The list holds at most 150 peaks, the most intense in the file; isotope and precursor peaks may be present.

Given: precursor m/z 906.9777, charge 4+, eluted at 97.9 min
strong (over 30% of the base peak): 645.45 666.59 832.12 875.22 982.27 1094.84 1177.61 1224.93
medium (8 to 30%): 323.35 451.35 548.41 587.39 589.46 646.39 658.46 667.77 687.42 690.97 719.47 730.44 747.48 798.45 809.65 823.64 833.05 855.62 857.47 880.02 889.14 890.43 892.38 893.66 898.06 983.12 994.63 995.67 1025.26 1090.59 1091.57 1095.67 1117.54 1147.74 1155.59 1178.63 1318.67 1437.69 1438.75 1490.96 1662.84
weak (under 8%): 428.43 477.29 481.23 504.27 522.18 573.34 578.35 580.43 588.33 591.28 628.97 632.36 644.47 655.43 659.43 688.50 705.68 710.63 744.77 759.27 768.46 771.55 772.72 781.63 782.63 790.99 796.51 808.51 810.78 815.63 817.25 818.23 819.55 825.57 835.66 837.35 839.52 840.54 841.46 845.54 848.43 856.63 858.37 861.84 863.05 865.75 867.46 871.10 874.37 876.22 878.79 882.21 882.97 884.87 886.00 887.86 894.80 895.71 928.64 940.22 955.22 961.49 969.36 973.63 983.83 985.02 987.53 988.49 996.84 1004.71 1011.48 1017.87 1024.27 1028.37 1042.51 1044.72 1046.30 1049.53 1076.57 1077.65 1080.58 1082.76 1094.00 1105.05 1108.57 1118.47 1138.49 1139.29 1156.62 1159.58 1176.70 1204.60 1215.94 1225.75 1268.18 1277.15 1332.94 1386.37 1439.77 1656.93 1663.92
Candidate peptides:
1. (+304.21)-GPQPNYESPYPGAPTFGTQPGPPQPLPPK(+304.21)	99%
Modifications: a TMTpro tag on the N-terminus and a TMTpro tag on K29
Molecular formula: C156[13C]14H252N36[15N]4O47
Calculated monoisotopic mass: 3623.8910 Da
Intensity explained: 49%
Bonds covered: 14 of 28
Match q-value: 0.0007
Organism: Rattus norvegicus
Peak identities: 666.59 y(10)++, 982.27 y(16)++, 645.45 y(3), 1094.84 y(19)++, 832.12 b(13)++, 1177.61 b(8), 1224.93 y(21)++ or b(21)++, 1437.69 b(10), 587.39 b(3), 589.46 y(8)++ or b(8)++, 1090.59 b(7), 323.35 y(3)++, 1438.75 b(10) 13C, 1147.74 b(19)++, 646.39 y(3) 13C, 719.47 b(10)++, 855.62 y(5), 1178.63 b(8) 13C, 548.41 y(2), 809.65 y(13)++, 730.44 y(11)++, 1490.96 b(26)++, 451.35 y(1), 1662.84 b(13), 1091.57 b(7) 13C, 798.45 b(5), 1268.18 y(22)++, 1663.92 b(13) 13C, 961.49 b(6), 588.33 b(3) 13C, 856.63 y(5) 13C, 1159.58 b(8)-H2O

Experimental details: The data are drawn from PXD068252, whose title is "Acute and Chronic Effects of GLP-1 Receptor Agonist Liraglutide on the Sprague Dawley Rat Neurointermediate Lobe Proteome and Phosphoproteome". This sample is of Rattus norvegicus origin. Enzyme used for proteolysis: trypsin. Instrument used: Orbitrap Fusion Lumos. Fragmentation used: CID. MS2 resolution: low (0.5 m/z tolerance).